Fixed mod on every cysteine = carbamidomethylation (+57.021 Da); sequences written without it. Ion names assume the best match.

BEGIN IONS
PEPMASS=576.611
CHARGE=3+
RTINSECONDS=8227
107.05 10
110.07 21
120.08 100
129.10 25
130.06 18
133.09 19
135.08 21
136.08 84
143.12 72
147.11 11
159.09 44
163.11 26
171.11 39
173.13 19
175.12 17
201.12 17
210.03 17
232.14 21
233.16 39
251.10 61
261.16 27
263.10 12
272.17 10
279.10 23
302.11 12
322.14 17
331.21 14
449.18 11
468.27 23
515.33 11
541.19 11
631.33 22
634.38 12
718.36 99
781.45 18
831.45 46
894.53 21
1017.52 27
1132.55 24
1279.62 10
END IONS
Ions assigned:
175.12,y1+ +R
232.14,y2+ +G
331.21,y3+ +V
468.27,y4+ +H
631.33,y5+ +Y
718.36,y6+ +S
831.45,y7+ +I
1017.52,y8+ +W
1132.55,y9+ +D
1279.62,y10+ +F
171.11,b2+ +VA
143.12,a2+
173.13,internal IS-CO
201.12,internal IS
251.10,internal SY
263.10,internal FD
279.10,internal N[Deamidated]Y
302.11,internal DW
449.18,internal FDW
541.19,internal N[Deamidated]YFD
110.07,imm(H)
120.08,imm(F)
136.08,imm(Y)
159.09,imm(W)
ID: VAN[Deamidated]YFDWISYHVGR
Confidence in the match: 0.95
Chemical formula: C82H110N20O22
Matched intensity: 73%
From protein: Complement factor I (CFI, P05156)
Precursor neutral mass: 1726.811 Da
Order not fixed by the main ion series: V1-A2, N3-Y4

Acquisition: The analysed material came from Homo sapiens. Digestion enzyme: trypsin. Dissociation method: HCD.